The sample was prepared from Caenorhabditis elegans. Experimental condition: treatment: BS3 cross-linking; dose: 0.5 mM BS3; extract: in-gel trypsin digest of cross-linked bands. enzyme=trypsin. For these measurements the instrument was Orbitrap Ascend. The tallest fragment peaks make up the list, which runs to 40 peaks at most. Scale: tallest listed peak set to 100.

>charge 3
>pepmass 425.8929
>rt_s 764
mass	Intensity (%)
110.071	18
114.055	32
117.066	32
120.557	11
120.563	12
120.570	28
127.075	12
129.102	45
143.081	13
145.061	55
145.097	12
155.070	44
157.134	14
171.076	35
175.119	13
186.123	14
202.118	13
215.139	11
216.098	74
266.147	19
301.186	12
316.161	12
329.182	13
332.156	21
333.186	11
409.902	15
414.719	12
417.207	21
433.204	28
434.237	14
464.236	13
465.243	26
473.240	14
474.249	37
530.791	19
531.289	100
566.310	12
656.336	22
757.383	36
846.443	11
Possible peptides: no confident match
Observed mass: 1274.657 Da